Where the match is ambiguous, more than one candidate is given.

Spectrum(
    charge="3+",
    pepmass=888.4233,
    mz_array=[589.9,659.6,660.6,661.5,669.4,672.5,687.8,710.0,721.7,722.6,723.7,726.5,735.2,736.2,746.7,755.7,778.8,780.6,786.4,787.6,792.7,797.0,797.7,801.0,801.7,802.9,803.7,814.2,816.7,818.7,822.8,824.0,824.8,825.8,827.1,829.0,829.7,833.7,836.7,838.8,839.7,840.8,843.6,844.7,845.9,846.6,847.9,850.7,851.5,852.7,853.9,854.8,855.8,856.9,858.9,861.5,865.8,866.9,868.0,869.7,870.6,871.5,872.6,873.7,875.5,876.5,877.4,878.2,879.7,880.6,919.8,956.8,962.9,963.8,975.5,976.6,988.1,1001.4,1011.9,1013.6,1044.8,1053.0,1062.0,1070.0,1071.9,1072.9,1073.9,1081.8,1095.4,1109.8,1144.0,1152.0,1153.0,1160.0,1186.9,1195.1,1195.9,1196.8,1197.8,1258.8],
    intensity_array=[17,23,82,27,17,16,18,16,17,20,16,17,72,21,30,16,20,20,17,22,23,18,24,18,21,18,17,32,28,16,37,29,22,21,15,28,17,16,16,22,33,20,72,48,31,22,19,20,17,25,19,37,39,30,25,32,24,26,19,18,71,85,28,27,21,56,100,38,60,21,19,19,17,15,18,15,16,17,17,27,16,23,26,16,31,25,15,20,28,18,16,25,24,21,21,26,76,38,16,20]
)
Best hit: TAVHIFGGSPNNPNGEDLGNFYSAGK (prob. 0.99)
Modifications: none | Theoretical neutral mass: 2662.2412 Da | Backbone bonds with an ion: 7 of 25 | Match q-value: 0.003 | Observed mass: 2662.248 Da | Cleavage: one end was not made by the enzyme | Stretches of unproven order: T1-S9, P10-N11, P13-D17, F21-K26
Peaks accounted for: 672.5 y6; 735.2 y14(2+); 786.4 y7; 843.6 y8; 844.7 y8 M+1; 854.8 b17(2+); 870.6 b9; 956.8 y9; 1071.9 y21(2+) or y10; 1081.8 b11; 1195.9 b12

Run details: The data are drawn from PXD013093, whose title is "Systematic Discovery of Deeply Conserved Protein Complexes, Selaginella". Sample from Selaginella moellendorffii. Recorded for this sample: run type: fraction series; material: green tissue; extract: native protein extract, size exclusion chromatography; fraction: SEC fraction 26. The digestion used trypsin. The instrument in this experiment was Orbitrap Fusion Lumos. Fragments were measured at unit resolution, so match them within 0.5 m/z.